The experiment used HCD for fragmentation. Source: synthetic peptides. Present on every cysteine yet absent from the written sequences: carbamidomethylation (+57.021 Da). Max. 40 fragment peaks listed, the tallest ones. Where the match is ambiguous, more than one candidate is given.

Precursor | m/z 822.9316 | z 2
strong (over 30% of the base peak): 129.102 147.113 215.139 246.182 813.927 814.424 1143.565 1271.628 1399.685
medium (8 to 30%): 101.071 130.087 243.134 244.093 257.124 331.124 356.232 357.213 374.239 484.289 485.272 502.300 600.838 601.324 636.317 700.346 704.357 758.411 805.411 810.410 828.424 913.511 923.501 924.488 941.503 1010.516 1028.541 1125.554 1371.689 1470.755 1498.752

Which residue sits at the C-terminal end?
Lysine (K).

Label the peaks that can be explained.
{"y1": 147.113, "y2": 246.182, "y3": 374.239, "y4": 502.300, "y6": 704.357, "y10++": 600.838, "y13++": 758.411, "b2": 243.134, "b7": 828.424, "b8": 941.503, "b9": 1028.541, "b10": 1143.565, "b11": 1271.628, "b11++": 636.317, "b12": 1399.685, "b12++": 700.346, "b13": 1498.752, "y1-H2O": 129.102, "y1-NH3": 130.087, "y3-H2O": 356.232, "y3-NH3": 357.213, "y4-H2O": 484.289, "y4-NH3": 485.272, "b7-H2O": 810.410, "b8-H2O": 923.501, "b8-NH3": 924.488, "b9-H2O": 1010.516, "b10-H2O": 1125.554, "a2": 215.139, "a8": 913.511, "a12": 1371.689, "a13": 1470.755, "prec-H2O++": 813.927, "prec-NH3++": 814.424, "internal-DQ": 244.093, "internal-QQ": 257.124, "internal-SDQ": 331.124, "immonium Q": 101.071}

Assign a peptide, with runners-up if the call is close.
ELSDRLNLSDQQVK
ID confidence: firm

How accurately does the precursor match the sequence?
A theoretical m/z of 822.9312 puts the error at +0.5 ppm.

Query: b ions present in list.
b2, b7, b8, b9, b10, b11, b12 and b13.

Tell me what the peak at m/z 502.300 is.
The peak at m/z 502.300 is assigned to y4, which represents the last 4 residues (QQVK), charge 1+.